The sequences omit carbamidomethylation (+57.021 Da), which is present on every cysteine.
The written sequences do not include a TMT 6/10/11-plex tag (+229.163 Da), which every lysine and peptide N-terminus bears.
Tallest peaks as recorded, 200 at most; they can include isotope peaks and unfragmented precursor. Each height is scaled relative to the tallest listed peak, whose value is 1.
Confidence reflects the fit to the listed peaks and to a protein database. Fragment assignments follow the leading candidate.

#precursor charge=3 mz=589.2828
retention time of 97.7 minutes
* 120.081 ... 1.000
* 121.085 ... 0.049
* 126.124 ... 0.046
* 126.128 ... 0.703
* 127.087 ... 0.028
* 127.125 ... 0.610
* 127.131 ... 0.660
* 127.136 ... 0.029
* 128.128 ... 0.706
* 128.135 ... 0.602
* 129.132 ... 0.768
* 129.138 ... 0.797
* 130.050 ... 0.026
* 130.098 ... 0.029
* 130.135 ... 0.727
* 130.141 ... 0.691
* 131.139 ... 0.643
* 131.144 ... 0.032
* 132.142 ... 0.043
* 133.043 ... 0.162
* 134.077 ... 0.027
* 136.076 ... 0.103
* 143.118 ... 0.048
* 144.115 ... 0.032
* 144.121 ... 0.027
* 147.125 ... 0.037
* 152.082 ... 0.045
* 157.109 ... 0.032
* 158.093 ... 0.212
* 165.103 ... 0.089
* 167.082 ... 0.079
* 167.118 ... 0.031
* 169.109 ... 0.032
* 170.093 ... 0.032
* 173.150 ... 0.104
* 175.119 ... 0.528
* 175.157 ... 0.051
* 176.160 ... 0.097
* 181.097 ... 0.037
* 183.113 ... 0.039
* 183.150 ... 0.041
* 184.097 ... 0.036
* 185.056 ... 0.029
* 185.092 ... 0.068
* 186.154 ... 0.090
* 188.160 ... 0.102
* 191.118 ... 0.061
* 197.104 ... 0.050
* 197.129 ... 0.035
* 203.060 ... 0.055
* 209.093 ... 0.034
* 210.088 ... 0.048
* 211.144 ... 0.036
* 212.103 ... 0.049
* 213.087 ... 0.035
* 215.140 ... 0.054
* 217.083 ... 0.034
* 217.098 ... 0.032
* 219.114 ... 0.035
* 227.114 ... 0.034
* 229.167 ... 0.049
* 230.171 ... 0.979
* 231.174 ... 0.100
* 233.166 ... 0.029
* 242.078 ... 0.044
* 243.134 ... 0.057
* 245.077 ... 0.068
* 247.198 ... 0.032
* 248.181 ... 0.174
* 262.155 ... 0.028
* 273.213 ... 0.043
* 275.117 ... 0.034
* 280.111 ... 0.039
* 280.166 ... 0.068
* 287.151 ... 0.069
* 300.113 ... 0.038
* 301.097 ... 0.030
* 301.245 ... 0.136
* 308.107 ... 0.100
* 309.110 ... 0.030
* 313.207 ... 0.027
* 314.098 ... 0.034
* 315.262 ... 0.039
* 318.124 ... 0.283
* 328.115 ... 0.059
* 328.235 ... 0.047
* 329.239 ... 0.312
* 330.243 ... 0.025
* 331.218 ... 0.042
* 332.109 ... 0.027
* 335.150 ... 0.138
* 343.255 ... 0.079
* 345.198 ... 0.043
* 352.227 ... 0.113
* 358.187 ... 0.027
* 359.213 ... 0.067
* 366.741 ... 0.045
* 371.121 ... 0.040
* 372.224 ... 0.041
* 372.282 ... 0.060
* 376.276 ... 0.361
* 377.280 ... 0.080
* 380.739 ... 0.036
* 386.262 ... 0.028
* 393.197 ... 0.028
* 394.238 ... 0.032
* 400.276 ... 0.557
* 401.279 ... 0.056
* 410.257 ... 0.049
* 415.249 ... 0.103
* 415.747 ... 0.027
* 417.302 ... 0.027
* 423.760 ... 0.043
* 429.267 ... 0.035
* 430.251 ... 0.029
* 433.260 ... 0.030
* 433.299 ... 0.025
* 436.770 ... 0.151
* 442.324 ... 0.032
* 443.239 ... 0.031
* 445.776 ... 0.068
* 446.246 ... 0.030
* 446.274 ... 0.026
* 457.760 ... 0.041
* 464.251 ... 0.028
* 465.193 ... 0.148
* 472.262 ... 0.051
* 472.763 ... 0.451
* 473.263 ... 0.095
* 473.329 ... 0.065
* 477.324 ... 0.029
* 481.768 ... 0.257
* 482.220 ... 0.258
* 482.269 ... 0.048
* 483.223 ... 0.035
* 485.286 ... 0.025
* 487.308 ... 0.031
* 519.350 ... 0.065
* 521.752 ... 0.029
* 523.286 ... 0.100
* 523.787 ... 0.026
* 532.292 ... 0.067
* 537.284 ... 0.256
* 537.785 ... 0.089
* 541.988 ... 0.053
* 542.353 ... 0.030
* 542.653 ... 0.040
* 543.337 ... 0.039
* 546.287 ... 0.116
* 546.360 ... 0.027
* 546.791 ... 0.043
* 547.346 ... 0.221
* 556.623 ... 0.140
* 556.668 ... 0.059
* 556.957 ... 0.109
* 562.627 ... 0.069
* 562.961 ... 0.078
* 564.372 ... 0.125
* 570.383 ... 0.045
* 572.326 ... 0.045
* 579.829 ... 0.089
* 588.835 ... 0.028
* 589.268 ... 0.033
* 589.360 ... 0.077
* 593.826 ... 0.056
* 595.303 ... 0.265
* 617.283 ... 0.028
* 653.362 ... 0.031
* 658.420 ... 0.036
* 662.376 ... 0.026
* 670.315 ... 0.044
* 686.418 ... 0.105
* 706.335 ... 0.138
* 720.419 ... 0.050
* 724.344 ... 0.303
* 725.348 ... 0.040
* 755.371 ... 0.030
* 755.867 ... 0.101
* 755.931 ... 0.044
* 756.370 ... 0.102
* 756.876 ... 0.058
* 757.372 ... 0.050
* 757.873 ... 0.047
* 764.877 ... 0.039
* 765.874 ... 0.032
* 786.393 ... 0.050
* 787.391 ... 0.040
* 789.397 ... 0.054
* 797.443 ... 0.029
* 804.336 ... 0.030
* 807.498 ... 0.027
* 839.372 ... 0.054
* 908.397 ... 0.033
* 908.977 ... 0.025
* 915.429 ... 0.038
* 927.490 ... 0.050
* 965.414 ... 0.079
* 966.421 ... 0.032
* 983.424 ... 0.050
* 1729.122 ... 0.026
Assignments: 120.081 imm(F), 121.085 imm(F) iso1, 126.124 tag reporter, 126.128 tag reporter, 127.125 tag reporter, 127.131 tag reporter, 127.136 tag reporter, 128.128 tag reporter, 128.135 tag reporter, 129.132 tag reporter, 129.138 tag reporter, 130.135 tag reporter, 130.141 tag reporter, 131.139 tag reporter, 131.144 tag reporter, 132.142 tag reporter iso1, 133.043 imm(C(cam)), 157.109 y_1-H2O, 158.093 y_1-NH3, 175.119 y_1, 191.118 internal-AF-CO, 215.140 internal-EI-CO, 217.083 internal-DE-CO, 219.114 internal-AF, 230.171 tag ion, 231.174 tag ion iso1, 243.134 internal-EI, 245.077 internal-DE, 280.111 internal-FC-CO, 301.245 a_1, 308.107 internal-FC, 309.110 internal-FC iso1, 318.124 y_2-NH3, 329.239 b_1, 330.243 b_1 iso1, 335.150 y_2, 352.227 b_4++, 372.224 b_5-NH3++, 372.282 a_2, 380.739 b_5++, 400.276 b_2, 401.279 b_2 iso1, 415.249 b_6-H3PO4++, 415.747 b_6-H3PO4++ iso1, 465.193 y_3-NH3, 472.763 b_7-H3PO4++, 473.263 b_7-H3PO4++ iso1, 482.220 y_3, 483.223 y_3 iso1, 519.350 a_3, 521.752 b_7++, 537.284 b_8-H3PO4++, 537.785 b_8-H3PO4++ iso1, 547.346 b_3, 556.623 parent-H3PO4+++, 556.957 parent-H3PO4+++ iso1, 593.826 b_9-H3PO4++, 595.303 y_4, 670.315 y_11-H3PO4++, 686.418 b_4-NH3, 706.335 y_5-H2O, 724.344 y_5, 725.348 y_5 iso1, 839.372 y_6, 908.397 y_7-H3PO4, 965.414 y_8-H3PO4, 966.421 y_8-H3PO4 iso1
Peptide candidates:
1. VAFRGS[Phospho]DEIFCR (confidence 99%)
Chemical formula: C71[13C]4H118N20[15N]O24PS | Calculated monoisotopic mass: 1764.8221 Da | Precursor mass error: +2.5 ppm | Share of listed intensity explained: 69% | Bonds covered: 11 of 11 | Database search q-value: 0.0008 | Taxon: Mus musculus | Observed mass: 1764.827 Da | Residues the ladder does not order: none

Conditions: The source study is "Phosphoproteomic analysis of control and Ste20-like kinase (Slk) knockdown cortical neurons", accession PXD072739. Sample from Mus musculus. The sample: material: cultured cortical neurons; time: 14-15 days in vitro; medium: Basal Medium Eagle with B-27, FBS, glucose, L-glutamine; extract: phosphopeptide enrichment; mixed conditions: control vector (channels 126-128C) and Slk knockdown shRNA (channels 129N-131). Proteins were subjected to digestion with trypsin. How were the spectra acquired? On Q Exactive, using HCD.